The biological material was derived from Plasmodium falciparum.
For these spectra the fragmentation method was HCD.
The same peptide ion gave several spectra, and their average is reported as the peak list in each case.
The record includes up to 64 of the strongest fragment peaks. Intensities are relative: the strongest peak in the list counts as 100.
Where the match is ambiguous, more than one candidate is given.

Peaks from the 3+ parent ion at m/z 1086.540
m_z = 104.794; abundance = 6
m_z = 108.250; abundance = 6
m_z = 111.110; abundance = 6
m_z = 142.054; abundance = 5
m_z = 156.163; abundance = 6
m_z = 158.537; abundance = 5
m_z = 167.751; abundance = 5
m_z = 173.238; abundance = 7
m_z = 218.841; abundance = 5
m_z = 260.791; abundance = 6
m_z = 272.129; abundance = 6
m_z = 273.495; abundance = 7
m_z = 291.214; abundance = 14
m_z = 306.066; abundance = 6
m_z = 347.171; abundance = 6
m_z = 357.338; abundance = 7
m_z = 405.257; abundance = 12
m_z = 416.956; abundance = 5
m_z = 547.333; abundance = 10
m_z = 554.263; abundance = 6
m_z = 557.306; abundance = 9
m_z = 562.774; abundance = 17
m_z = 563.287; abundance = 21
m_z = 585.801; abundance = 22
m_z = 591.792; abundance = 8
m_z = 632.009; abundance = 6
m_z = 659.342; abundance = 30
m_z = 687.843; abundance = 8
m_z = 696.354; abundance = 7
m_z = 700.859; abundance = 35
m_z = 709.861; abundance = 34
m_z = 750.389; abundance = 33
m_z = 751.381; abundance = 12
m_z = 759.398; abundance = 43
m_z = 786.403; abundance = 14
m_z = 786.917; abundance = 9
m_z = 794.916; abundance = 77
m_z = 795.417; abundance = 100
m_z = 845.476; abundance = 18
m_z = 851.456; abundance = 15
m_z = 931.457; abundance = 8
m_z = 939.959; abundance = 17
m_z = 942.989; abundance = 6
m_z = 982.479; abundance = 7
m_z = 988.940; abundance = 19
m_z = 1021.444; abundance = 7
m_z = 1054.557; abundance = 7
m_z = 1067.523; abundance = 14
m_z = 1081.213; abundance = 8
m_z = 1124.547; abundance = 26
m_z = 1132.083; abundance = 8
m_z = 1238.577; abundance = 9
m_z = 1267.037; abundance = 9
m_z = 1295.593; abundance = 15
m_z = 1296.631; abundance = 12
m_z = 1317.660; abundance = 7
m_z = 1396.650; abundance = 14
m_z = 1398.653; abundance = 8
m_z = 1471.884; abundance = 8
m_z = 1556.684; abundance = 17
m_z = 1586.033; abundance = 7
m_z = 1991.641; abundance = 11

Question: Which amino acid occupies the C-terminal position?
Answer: Lysine [K].

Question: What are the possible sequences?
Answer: [iTRAQ4plex]-K[iTRAQ4plex]GEQNPNNFTVAIC[Carbamidomethyl]TGGGPGFM[Oxidation]EAANK[iTRAQ4plex] - secure

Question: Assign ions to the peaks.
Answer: y1 +K[iTRAQ4plex] at 291.21, y2 +N at 405.26, y4 +AA at 547.33, y9 at 1124.55, y9^2+ at 562.77, y11 +GG at 1238.58, y12 +G at 1295.59, y13 +T at 1396.65, y14 +C[Carbamidomethyl] at 1556.68, b5 at 845.48, b8^2+ +PNN at 585.80, b9 +F at 1317.66, b9^2+ at 659.34, b10^2+ +T at 709.86, b11^2+ +V at 759.40, b12^2+ +A at 794.92, b13^2+ +I at 851.46, b14^2+ +C[Carbamidomethyl] at 931.46, b18^2+ at 1067.52, y9-NH3^2+ at 554.26, b10-H2O^2+ at 700.86, b11-H2O^2+ at 750.39, b12-NH3^2+ at 786.40, b12-NH3^2+ iso1 at 786.92, b12^2+ iso1 at 795.42

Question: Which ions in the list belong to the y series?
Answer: y1, y2, y4, y9, y11, y12, y13 and y14.

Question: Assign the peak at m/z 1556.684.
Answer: The identity of the m/z 1556.684 peak is y14: the last 14 residues (CTGGGPGFMEAANK), charge 1+.

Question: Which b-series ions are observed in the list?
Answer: b5, b8, b9, b10, b11, b12, b13, b14 and b18.